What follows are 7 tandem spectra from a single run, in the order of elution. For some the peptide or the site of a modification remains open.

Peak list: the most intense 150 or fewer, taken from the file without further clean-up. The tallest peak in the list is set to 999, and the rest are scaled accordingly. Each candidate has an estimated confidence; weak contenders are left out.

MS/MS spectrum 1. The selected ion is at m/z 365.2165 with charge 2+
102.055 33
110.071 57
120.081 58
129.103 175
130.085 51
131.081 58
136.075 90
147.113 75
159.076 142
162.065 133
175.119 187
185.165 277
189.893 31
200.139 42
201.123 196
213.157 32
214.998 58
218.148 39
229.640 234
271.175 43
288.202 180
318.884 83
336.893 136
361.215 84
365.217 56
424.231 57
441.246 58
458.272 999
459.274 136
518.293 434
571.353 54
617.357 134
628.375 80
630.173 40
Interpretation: TGLPSVR [99%]
Matched peaks: 458.27: y_4; 229.64: y_4++; 175.12: y_1; 159.08: b_2; 459.27: y_4 13C; 361.22: y_3; 628.38: y_6; 131.08: a_2; 441.25: y_4-NH3; 365.22: prec++; 571.35: y_5

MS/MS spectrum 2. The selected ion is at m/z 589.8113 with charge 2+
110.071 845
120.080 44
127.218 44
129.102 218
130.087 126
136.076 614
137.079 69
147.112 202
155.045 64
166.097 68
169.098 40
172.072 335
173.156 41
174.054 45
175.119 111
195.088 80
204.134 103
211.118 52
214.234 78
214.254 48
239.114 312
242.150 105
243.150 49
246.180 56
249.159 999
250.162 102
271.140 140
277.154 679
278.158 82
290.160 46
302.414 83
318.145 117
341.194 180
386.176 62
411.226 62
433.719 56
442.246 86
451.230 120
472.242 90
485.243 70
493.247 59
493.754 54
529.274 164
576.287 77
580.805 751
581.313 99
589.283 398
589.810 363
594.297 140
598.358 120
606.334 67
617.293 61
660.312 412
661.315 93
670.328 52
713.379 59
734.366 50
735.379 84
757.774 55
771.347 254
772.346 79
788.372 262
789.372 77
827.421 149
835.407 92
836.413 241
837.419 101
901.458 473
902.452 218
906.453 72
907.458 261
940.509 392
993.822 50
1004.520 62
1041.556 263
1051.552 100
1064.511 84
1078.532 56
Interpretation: HTLNQID(-18.01)EVK [65%]; alternatively HTLNQIDE(-18.01)VK [25%]
Localization is not certain.
Matched peaks (top candidate): 110.07: imm(H); 580.81: prec-H2O++; 940.51: y_8; 589.81: prec++; 239.11: b_2; 1041.56: y_9; 129.10: y_1-H2O; 147.11: y_1; 827.42: y_7; 594.30: b_5; 130.09: y_1-NH3; 581.31: prec-H2O++ 13C; 472.24: y_4; 576.29: b_5-H2O; 713.38: y_6; 246.18: y_2; 211.12: a_2
Likely co-fragmented peptide: LYLQMSTHGK (2+, m/z 589.31): 204.13: y_2; 277.15: b_2; 341.19: y_3; 529.27: y_5; 660.31: y_6; 788.37: y_7; 837.42: b_7; 901.46: y_8; 1064.51: y_9

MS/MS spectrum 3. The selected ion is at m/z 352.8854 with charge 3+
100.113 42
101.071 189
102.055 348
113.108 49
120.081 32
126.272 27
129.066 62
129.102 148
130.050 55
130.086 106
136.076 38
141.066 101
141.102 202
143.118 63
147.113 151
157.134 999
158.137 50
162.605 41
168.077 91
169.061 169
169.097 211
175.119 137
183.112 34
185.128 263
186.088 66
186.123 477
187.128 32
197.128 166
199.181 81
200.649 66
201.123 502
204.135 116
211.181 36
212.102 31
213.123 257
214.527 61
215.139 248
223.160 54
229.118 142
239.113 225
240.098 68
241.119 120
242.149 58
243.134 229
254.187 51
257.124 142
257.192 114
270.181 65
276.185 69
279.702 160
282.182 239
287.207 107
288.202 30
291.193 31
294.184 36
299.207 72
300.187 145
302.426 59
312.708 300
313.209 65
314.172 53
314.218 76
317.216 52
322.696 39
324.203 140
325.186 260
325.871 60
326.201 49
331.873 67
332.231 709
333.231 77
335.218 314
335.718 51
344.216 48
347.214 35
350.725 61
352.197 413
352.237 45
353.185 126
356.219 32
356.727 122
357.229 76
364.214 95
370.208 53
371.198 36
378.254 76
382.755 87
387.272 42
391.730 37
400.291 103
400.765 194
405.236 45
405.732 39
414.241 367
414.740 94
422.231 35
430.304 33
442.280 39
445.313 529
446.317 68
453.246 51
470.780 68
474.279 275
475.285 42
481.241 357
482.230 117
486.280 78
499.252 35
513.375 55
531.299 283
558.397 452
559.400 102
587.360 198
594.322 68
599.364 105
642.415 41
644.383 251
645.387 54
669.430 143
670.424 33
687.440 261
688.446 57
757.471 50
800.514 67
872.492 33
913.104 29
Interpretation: QGALELIK(+57.02)K [75%]; alternatively none of these [25%]
Matched peaks: 332.23: y_2; 445.31: y_3; 558.40: y_4; 481.24: b_5-H2O; 102.06: imm(E); 335.22: y_5-H2O++; 687.44: y_5; 239.11: b_3-H2O; 400.77: y_6++; 101.07: a_1; 169.06: b_2-NH3; 279.70: y_4++; 147.11: y_1; 129.10: y_1-H2O; 669.43: y_5-H2O; 257.12: b_3; 130.09: y_1-NH3; 559.40: y_4 13C; 168.08: b_2-H2O; 333.23: y_2 13C; 314.22: y_2-H2O; 594.32: b_6-H2O; 240.10: b_3-NH3; 446.32: y_3 13C; 186.09: b_2; 242.15: internal GAL; 688.45: y_5 13C; 223.16: y_3++; 314.17: internal ALE; 370.21: b_4; 335.72: y_5-H2O++ 13C; 347.21: prec-NH3+++; 499.25: b_5; 356.22: internal LEL; 291.19: y_7+++

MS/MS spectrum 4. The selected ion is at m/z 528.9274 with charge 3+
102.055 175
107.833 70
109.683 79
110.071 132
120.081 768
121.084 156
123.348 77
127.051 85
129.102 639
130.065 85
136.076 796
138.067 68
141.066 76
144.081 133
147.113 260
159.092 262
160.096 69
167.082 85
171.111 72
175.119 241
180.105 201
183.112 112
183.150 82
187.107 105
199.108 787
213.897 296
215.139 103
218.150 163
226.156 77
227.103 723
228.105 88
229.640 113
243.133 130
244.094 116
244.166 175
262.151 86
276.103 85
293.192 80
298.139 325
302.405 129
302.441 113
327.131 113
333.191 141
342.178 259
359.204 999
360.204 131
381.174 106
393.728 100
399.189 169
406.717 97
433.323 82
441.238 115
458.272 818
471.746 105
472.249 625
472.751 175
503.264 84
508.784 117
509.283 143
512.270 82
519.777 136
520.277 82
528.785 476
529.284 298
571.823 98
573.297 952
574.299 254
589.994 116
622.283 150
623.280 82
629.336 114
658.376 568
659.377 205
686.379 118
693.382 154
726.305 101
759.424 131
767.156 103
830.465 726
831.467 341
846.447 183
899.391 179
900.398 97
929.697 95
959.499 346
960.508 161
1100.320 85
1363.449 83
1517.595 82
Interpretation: SKDQYYNIDVPSR [99%]
Matched peaks: 359.20: y_3; 573.30: y_5; 458.27: y_4; 136.08: imm(Y); 199.11: b_2-NH3; 342.18: y_3-NH3; 574.30: y_5 13C; 175.12: y_1; 180.11: y_3++; 899.39: b_7; 399.19: internal DVPS; 622.28: b_5; 360.20: y_3 13C; 686.38: y_6; 229.64: y_4++; 900.40: b_7 13C; 262.15: y_2

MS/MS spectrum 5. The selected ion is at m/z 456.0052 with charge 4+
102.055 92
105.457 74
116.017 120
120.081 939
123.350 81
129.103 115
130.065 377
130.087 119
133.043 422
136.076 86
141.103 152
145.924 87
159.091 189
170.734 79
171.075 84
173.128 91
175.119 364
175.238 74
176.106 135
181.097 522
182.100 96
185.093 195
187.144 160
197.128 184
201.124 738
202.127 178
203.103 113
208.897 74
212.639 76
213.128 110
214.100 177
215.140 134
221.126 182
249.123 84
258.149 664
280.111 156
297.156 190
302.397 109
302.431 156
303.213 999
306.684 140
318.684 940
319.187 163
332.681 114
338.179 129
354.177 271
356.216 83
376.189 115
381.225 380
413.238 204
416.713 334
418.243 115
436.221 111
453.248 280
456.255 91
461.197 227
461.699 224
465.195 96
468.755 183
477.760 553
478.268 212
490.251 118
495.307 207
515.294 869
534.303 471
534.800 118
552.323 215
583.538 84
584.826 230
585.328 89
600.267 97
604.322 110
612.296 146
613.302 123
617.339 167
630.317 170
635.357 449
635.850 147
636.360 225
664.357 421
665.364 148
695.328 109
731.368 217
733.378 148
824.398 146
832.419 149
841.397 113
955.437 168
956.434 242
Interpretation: PAQGVVTTLENVSPPRR [99%]
Matched peaks: 477.76: y_8++; 534.30: y_9++; 635.36: y_11++; 175.12: y_1; 453.25: b_5; 354.18: b_4; 584.83: y_10++; 552.32: b_6; 413.24: y_7++; 297.16: b_3; 468.76: y_8-H2O++; 141.10: a_2; 306.68: y_5++; 534.80: y_9++ 13C; 436.22: b_5-NH3; 102.06: imm(E); 585.33: y_10++ 13C; 356.22: y_6++

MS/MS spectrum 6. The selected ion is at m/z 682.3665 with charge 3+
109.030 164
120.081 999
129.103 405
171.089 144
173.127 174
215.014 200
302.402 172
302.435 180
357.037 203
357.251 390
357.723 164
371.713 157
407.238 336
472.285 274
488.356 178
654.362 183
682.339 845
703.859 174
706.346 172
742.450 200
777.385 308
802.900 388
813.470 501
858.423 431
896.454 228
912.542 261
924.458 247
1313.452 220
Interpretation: IALHHGLAVFQDEGAEPLK [90%]
Matched peaks: 120.08: imm(F); 813.47: b_8; 858.42: y_8; 129.10: y_1-H2O; 357.25: y_3; 407.24: b_8++; 912.54: b_9; 742.45: b_7

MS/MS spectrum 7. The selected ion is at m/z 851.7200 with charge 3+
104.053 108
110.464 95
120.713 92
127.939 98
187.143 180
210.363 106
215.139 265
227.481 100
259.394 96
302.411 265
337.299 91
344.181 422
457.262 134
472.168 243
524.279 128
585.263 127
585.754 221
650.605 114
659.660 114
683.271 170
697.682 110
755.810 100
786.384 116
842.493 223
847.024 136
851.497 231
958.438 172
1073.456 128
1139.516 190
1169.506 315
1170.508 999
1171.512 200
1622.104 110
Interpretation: TLEIPGNSDPN(+0.98)MIPDGDFN(+0.98)SYVR [50%]; alternatively TLEIPGN(+0.98)SDPNMIPDGDFN(+0.98)SYVR [35%]; alternatively none of these [15%]
Localization is not certain.
Matched peaks (top candidate): 1170.51: y_10; 344.18: b_3; 215.14: b_2; 585.75: y_10++; 1171.51: y_10 13C; 1139.52: b_11; 187.14: a_2; 958.44: y_8; 457.26: b_4; 1073.46: y_9; 524.28: y_4; 786.38: y_6; 104.05: imm(M)

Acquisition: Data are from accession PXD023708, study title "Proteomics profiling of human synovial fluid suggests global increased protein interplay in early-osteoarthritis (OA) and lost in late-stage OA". Sample organism: Homo sapiens. Hyaluronidase treatment, MARS Hu7 depletion, reduction/alkylation, ethanol precipitation, trypsin digestion, 30 kDa filter and C18 cleanup, iRT spike-in; EASY-nLC 1000 nano C18 125 min gradient on Q Exactive HF-X, DIA and DDA. Sample details: material: synovial fluid; clinical group: knee osteoarthritis. Protein cleavage by trypsin. Spectra were recorded on Q Exactive HF-X using HCD fragmentation.